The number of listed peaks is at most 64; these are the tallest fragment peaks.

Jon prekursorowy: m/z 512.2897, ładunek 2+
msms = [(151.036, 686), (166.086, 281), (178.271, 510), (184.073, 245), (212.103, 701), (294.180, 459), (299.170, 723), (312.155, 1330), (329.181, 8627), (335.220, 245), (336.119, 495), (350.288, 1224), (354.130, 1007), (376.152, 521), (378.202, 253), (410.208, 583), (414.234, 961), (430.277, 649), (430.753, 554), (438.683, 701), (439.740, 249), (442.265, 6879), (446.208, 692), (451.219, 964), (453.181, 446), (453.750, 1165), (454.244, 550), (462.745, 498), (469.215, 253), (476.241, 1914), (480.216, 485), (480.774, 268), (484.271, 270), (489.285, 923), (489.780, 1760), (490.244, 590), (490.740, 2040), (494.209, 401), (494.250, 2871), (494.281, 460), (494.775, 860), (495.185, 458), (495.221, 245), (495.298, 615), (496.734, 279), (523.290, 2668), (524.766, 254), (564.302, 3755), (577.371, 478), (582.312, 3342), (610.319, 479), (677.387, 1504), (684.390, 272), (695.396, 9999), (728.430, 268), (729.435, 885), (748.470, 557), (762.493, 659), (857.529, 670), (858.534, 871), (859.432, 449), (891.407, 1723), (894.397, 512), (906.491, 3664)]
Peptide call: EPIEILPNV
Certainty: secure
Explained intensity: 51%; Bond coverage: 4 of 8; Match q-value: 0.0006; Protein: BTB/POZ domain-containing protein 1 (BTBD1, Q9H0C5); Position in protein: 413-421; Taxon: Homo sapiens; Residues the ladder does not order: E1-I3, E4-I5, P7-N8
Ions assigned: 212.103: int. PN, 312.155: y3-NH3, 329.181: y3, 442.265: y4, 451.219: b4-H2O, 564.302: b5-H2O, 582.312: b5, 677.387: b6-H2O, 684.390: y6, 695.396: b6, 906.491: b8

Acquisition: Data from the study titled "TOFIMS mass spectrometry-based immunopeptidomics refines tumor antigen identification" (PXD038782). The sample under study is from Homo sapiens. HLA class I and II immunoaffinity purification (W6/32, Tü39, L243); peptides analysed in technical replicates on nanoElute-timsTOF Pro in PASEF mode with CID, or on Ultimate 3000-Orbitrap Fusion Lumos with CID/HCD, 90 min gradient. Sample conditions: extract: HLA ligand immunoaffinity purification; method: Orbitrap Fusion Lumos DDA. The peptides went into the measurement without being digested by a protease. The peptide ions were fragmented by CID.